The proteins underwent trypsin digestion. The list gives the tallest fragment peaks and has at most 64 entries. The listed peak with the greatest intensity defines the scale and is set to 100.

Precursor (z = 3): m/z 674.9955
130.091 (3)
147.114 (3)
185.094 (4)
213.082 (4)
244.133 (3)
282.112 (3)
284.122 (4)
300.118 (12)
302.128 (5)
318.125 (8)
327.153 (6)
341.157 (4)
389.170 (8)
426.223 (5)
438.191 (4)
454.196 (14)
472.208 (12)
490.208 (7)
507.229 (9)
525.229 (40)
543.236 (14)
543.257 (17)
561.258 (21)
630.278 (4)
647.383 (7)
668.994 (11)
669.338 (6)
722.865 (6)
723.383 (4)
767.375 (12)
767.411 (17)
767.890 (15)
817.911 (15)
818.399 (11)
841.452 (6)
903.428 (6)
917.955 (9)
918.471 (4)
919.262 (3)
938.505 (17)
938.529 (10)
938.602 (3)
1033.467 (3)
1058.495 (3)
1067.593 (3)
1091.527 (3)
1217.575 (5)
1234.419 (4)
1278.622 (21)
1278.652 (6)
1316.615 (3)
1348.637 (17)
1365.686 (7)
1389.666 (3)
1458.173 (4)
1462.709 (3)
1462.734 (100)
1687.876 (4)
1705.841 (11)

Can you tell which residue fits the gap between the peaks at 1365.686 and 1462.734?
Gap: 97.048 | Match: proline (P) | Residue mass: 97.053

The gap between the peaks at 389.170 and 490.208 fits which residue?
The match is threonine (T): gap 101.038, residue mass 101.048.

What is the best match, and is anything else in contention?
1. STEATAPSPNEPHGSSNLVK, 99%

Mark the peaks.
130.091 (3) [n/a]
147.114 (3) [y1]
185.094 (4) [int PS]
213.082 (4) [n/a]
244.133 (3) [n/a]
282.112 (3) [n/a]
284.122 (4) [n/a]
300.118 (12) [b3-18]
302.128 (5) [n/a]
318.125 (8) [b3]
327.153 (6) [n/a]
341.157 (4) [n/a]
389.170 (8) [b4]
426.223 (5) [n/a]
438.191 (4) [n/a]
454.196 (14) [n/a]
472.208 (12) [b5-18]
490.208 (7) [b5]
507.229 (9) [n/a]
525.229 (40) [int PSPNE]
543.236 (14) [b6-18]
543.257 (17) [n/a]
561.258 (21) [b6]
630.278 (4) [n/a]
647.383 (7) [y6]
668.994 (11) [precursor-18^3]
669.338 (6) [n/a]
722.865 (6) [y14-18^2]
723.383 (4) [n/a]
767.375 (12) [y15^2]
767.411 (17) [n/a]
767.890 (15) [n/a]
817.911 (15) [y16^2]
818.399 (11) [n/a]
841.452 (6) [y8]
903.428 (6) [n/a]
917.955 (9) [y18^2]
918.471 (4) [n/a]
919.262 (3) [n/a]
938.505 (17) [y9]
938.529 (10) [n/a]
938.602 (3) [n/a]
1033.467 (3) [n/a]
1058.495 (3) [n/a]
1067.593 (3) [n/a]
1091.527 (3) [n/a]
1217.575 (5) [n/a]
1234.419 (4) [n/a]
1278.622 (21) [n/a]
1278.652 (6) [y12]
1316.615 (3) [n/a]
1348.637 (17) [y13-17]
1365.686 (7) [y13]
1389.666 (3) [n/a]
1458.173 (4) [n/a]
1462.709 (3) [n/a]
1462.734 (100) [y14]
1687.876 (4) [n/a]
1705.841 (11) [y17]

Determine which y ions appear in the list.
y1, y6, y8, y9, y12, y13, y14, y15, y16, y17 and y18.